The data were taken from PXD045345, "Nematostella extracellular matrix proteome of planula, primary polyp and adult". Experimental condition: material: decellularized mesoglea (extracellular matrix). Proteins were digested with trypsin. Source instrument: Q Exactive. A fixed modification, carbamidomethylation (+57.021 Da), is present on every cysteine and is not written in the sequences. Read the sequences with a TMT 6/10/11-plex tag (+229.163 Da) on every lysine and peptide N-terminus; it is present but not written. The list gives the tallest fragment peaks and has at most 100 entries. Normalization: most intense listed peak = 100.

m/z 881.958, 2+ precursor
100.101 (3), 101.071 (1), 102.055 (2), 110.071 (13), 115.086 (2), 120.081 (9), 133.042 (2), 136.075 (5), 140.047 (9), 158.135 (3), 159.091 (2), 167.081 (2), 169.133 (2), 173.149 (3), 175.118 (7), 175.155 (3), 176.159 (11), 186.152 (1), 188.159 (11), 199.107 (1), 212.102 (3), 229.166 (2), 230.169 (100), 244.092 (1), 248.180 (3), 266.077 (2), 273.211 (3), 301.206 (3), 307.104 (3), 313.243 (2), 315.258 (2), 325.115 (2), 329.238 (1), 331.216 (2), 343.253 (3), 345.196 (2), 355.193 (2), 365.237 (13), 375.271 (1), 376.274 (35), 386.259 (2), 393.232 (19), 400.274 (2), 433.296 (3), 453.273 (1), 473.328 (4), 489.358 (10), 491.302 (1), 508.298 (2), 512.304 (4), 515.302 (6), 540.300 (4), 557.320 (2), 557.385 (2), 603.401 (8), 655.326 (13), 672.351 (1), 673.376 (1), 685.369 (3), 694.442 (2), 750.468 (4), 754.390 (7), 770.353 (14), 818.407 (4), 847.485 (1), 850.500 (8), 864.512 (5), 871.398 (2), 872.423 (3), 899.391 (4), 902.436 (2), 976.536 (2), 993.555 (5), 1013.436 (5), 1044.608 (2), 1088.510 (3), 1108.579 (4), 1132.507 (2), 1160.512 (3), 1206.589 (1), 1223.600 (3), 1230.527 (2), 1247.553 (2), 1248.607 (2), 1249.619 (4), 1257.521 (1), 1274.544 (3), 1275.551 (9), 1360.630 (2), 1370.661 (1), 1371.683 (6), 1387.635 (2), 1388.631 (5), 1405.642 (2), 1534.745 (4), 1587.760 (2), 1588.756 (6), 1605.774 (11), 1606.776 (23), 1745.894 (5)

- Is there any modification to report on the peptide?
  Negative.

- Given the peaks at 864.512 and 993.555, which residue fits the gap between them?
  The peaks are 129.043 apart, matching glutamate (E) with residue mass 129.043.

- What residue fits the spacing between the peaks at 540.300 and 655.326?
  The distance between the peaks is 115.026, which fits the residue mass of aspartate (D), 115.027.

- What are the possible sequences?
  1) YFDDENFNLK (confidence 99%)

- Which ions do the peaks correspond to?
  y1 (376.274), y2 (489.358), y3 (603.401), y4 (750.468), y5 (864.512), y6 (993.555), y7 (1108.579), y8 (1223.600), b1 (393.232), b2 (540.300), b3 (655.326), b4 (770.353), b5 (899.391), b6 (1013.436), b7 (1160.512), b8 (1274.544), b9 (1387.635), y5-NH3 (847.485), y6-NH3 (976.536), y8-NH3 (1206.589), b8-NH3 (1257.521), a1 (365.237), a2 (512.304), a5 (871.398), a7 (1132.507), immonium E (102.055), immonium F (120.081), immonium Y (136.075), tag ion (230.169)

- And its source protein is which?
  Peptidyl-prolyl cis-trans isomerase (NEMVEDRAFT_v1g215113, A7SNV6), residues 75 to 84.

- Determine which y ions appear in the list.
  y1, y2, y3, y4, y5, y6, y7 and y8.

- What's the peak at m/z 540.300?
  It is b2 at m/z 540.300: the first 2 residues (YF), charge 1+.